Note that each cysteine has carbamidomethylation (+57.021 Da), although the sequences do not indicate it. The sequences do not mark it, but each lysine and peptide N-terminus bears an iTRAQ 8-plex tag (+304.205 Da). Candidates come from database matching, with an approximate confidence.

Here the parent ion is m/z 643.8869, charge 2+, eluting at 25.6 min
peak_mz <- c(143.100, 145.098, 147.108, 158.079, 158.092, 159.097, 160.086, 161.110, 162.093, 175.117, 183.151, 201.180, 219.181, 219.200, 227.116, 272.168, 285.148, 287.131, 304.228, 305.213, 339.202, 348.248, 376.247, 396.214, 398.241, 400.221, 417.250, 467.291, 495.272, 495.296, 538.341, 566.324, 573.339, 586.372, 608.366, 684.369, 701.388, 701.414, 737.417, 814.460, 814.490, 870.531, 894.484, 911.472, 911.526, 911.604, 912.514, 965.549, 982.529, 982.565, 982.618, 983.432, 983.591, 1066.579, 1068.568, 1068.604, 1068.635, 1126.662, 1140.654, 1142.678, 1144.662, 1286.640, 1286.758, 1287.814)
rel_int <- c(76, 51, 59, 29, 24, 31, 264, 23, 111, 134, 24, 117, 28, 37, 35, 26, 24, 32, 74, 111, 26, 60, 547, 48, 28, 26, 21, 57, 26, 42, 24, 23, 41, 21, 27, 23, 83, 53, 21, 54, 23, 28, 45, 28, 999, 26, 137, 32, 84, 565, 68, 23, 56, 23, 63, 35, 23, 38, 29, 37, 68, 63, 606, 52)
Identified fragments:
175.117	y1 +R
417.250	y3 +IE
573.339	y5 +GV
701.388	y7 +GA
814.490	y8 +L
911.526	y9 +P
376.247	b1 +A
586.372	b3 +PL
870.531	b7
158.092	y1-17
287.131	y2-17
400.221	y3-17
684.369	y7-17
894.484	y9-17
348.248	a1
339.202	internal PLGA
305.213	whole tag
Best hit: APLGAGVIER [0.99]
Modifications: only the fixed ones
Elemental formula: C50[13C]7H99N16[15N]O16
Calculated monoisotopic mass: 1285.7661 Da
Precursor mass error: -5.3 ppm
Backbone bonds with an ion: 6 of 9
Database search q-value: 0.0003
Protein: LysM and putative peptidoglycan-binding domain-containing protein 2 (Lysmd2, G3X915)
Organism: Mus musculus
Observed mass: 1285.759 Da

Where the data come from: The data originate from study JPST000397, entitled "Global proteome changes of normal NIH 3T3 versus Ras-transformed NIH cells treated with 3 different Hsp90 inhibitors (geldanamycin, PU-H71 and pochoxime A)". The sample analysed here came from Mus musculus. Sample details: material: cultured fibroblast cells; time: 24 h treatment; medium: DMEM with 10% fetal bovine serum; mixed in run: normal NIH-3T3 and Ras-transformed NIH-3T3 cells treated with vehicle (DMSO), geldanamycin, PU-H71 or pochoxime A. The protease here was trypsin. Acquisition was done on TripleTOF 5600.